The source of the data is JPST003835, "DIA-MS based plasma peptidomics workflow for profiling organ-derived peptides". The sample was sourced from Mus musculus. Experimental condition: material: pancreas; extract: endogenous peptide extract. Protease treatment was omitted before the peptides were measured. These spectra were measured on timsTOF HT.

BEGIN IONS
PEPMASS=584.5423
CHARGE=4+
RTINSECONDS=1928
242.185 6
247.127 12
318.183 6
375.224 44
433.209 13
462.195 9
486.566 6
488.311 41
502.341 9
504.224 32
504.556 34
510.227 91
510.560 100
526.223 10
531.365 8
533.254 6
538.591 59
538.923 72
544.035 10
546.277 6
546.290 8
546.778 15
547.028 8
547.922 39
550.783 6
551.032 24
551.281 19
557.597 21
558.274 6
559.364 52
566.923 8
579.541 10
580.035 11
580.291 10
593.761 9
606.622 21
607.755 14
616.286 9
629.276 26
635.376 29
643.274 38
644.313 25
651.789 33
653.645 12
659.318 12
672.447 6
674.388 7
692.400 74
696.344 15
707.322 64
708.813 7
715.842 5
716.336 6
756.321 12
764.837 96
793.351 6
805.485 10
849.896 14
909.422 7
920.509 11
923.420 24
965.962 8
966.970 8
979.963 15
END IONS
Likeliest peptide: MCRQCFRQYAKDIGFIKLD - 90%
Modified residues: none
Precursor mass error: -1.5 ppm
Intensity explained: 17%
Cleavages seen: 7 of 18
Species: Mus musculus
Neutral mass: 2334.140 Da
Peak identities:
247.127: y2+
375.224: y3+
488.311: y4+
580.035: p-H2O++++
580.291: p-NH3++++
635.376: y5+
674.388: y6-H2O+
692.400: y6+
805.485: y7+
920.509: y8+